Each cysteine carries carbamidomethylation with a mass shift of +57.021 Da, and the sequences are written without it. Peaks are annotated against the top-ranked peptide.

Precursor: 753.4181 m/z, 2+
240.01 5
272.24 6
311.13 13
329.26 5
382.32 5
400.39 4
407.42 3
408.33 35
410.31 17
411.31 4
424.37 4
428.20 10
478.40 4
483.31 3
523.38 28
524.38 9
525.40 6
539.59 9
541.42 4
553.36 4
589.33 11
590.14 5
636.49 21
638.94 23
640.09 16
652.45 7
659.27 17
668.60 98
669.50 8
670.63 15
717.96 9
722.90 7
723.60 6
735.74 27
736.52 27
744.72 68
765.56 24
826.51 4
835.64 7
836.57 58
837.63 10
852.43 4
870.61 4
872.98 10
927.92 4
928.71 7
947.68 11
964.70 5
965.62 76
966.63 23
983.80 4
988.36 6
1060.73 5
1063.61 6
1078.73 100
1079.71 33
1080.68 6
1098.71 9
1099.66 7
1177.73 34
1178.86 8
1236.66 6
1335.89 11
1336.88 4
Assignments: y(9) at 1078.73; y(12)++ at 668.60; y(8) at 965.62; precursor-H2O++ at 744.72; y(7) at 836.57; y(3) at 408.33; y(10) at 1177.73; y(9) 13C at 1079.71; y(4) or b(6)-H2O at 523.38; y(6) at 765.56; y(8) 13C at 966.63; y(5) at 636.49; b(5)-H2O at 410.31; b(4)-H2O at 311.13; y(12) at 1335.89; y(10)++ at 589.33; y(8)-H2O at 947.68; y(7) 13C at 837.63; y(13)++ at 717.96; b(11) at 1098.71; y(10) 13C at 1178.86; b(7)-H2O at 652.45; b(11) 13C at 1099.66; b(8)-H2O at 723.60; y(2) at 272.24; b(4) at 329.26; y(9)-H2O at 1060.73; b(9) at 870.61; a(5) at 400.39; b(6) at 541.42; y(12) 13C at 1336.88; y(8)++ at 483.31
Proposed peptides:
  AVGTVIEAELDK[Label:13C(6)15N(2)]SR[Label:13C(6)15N(4)], firm, 99%
Mods: a heavy SILAC label on K12 and a heavy SILAC label on R14
Chemical formula: C51[13C]12H110N12[15N]6O23
Monoisotopic mass: 1504.8216 Da
Precursor error: +0.0 ppm
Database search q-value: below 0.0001
From protein: Translation initiation factor IF-2 (infB, A6QGG8)
Species: Staphylococcus aureus
Measured neutral mass: 1504.822 Da

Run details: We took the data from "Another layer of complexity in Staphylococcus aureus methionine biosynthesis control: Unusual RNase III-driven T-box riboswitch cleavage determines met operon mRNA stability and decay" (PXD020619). Species of origin: Staphylococcus aureus subsp. aureus str. Newman. Recorded for this sample: strain: Newman; material: cells; medium: chemically defined medium without methionine; treatment: methionine addition after methionine deprivation; dose: 10 mM methionine. The proteins had been digested by trypsin. Low-resolution MS/MS; allow 0.5 m/z on fragment masses.